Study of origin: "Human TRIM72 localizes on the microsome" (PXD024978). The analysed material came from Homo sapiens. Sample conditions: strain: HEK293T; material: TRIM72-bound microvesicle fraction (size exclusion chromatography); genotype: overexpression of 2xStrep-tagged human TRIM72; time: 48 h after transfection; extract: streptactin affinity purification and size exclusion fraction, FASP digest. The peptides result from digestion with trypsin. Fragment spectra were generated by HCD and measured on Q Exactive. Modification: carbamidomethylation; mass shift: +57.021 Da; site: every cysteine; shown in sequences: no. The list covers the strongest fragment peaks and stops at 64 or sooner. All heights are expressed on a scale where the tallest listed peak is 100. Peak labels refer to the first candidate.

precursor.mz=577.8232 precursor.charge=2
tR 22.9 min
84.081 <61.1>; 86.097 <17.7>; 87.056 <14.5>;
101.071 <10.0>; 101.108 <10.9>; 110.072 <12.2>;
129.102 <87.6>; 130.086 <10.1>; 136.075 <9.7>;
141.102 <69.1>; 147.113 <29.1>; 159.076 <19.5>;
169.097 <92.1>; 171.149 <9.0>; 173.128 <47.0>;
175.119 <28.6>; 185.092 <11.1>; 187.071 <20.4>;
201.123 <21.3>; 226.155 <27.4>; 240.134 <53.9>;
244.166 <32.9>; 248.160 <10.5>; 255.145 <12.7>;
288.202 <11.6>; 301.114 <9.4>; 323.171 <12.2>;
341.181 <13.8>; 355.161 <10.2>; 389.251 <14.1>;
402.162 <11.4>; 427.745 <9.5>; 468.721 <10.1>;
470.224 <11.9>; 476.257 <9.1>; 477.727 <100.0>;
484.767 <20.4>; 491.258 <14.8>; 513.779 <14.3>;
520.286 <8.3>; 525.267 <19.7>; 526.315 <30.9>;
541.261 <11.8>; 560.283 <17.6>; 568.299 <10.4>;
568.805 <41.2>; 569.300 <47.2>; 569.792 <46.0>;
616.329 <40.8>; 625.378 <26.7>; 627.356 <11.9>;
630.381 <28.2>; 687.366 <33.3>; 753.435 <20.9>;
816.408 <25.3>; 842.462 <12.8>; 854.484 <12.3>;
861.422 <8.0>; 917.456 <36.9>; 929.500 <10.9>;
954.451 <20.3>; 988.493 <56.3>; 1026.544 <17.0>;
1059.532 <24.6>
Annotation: 147.11 = y1; 248.16 = y2; 630.38 = y6; 842.46 = y8; 929.50 = y9; 1026.54 = y10; 513.78 = y10(2+); 226.16 = b2; 525.27 = b5; 129.10 = y1-H2O; 130.09 = y1-NH3; 101.11 = a1; 84.08 = immonium K-NH3; 86.10 = immonium L/I
ID: KPSPDPALTTK
Conf.: secure, 99%
Modified residues: none
Monoisotopic mass: 1153.6343 Da
Mass error: -2.1 ppm
Matched intensity: 22%
Bond coverage: 6 of 10
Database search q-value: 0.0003
From protein: Cadherin EGF LAG seven-pass G-type receptor 2 (CELSR2, Q9HCU4)
Protein positions: 2627-2637
Measured neutral mass: 1153.632 Da
Order not shown by the fragments: P4-D5, P6-T9